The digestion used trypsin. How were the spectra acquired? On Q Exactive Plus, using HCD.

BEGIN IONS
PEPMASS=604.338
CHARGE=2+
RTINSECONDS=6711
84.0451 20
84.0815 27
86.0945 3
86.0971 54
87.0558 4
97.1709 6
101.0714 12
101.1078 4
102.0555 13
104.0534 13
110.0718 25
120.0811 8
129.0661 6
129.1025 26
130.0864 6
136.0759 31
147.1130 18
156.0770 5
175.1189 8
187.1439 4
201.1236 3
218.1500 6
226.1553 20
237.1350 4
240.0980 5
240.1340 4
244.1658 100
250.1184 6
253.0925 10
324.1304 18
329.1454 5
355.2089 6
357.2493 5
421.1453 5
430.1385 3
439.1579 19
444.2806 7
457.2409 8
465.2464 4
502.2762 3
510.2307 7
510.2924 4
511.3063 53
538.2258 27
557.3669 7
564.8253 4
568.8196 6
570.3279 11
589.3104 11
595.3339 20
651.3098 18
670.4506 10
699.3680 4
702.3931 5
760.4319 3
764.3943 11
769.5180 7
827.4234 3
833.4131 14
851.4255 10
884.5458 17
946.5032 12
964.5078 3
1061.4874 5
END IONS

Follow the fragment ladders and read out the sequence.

The neutral mass of the precursor (m/z 604.338, 2+) is 1206.661 Da.

y series from the C-terminal end, starting value H2O + H+ (19.018):
y1 147.1130: +128.0952 = K
y2 244.1658: +97.0528 = P
y3 357.2493: +113.0835 = L/I
y4 444.2806: +87.0313 = S
y5 557.3669: +113.0863 = L/I
y6 670.4506: +113.0837 = L/I
y7 769.5180: +99.0674 = V
y8 884.5458: +115.0278 = D
From: last y ion; to: whole peptide (MH+); difference: 323.12 = a gap that may be H + W (this step gives no order)

b series, reading in from the N-terminus, initial value a proton (1.007):
b(n) 324.1304: +323.1231 = a gap that may be H + W (this step gives no order)
b(n) 439.1579: +115.0275 = D
b(n) 538.2258: +99.0679 = V
b(n) 651.3098: +113.0840 = L/I
b(n) 764.3943: +113.0845 = L/I
b(n) 851.4255: +87.0312 = S
b(n) 964.5078: +113.0823 = L/I
Difference between MH+ less water and the last b ion: 225.15 = a gap that may be K + P (this step gives no order)

Together the steps give [323.1231 Da]DVLLSLPK, with each open stretch written as its mass. Mass does not tell L from I, so L stands for either.

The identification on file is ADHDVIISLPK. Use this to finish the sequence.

Gap 323.1231 -> ADH (323.123)
Calculated mass 1206.661 Da; observed 1206.661 Da.

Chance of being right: 99%
Marked peaks: 84.0815 is Imm-K-NH3, 86.0971 is Imm-L/I, 101.1078 is Imm-K, 110.0718 is Imm-H, 129.1025 is y1-H2O, 130.0864 is y1-NH3, 147.1130 is y1, 201.1236 is internal IS, 226.1553 is y2-H2O, 244.1658 is y2, 253.0925 is internal DH, 324.1304 is b3, 357.2493 is y3, 421.1453 is b4-H2O, 439.1579 is b4, 444.2806 is y4, 465.2464 is internal HDVI, 510.2307 is a5, 511.3063 is y9++, 538.2258 is b5, 557.3669 is y5, 568.8196 is y10++, 595.3339 is p-H2O++, 651.3098 is b6, 670.4506 is y6, 764.3943 is b7, 769.5180 is y7, 833.4131 is b8-H2O, 851.4255 is b8, 884.5458 is y8, 946.5032 is b9-H2O, 964.5078 is b9
Another precursor seems to contribute: KQEAIEQNYGGMDDEISFHAK, charge 4, m/z 603.28; its peaks: 218.1500 is y2, 355.2089 is y3, 457.2409 is b4, 502.2762 is y4, 570.3279 is b5, 589.3104 is y5, 699.3680 is b6, 702.3931 is y6, 827.4234 is b7, 1061.4874 is y9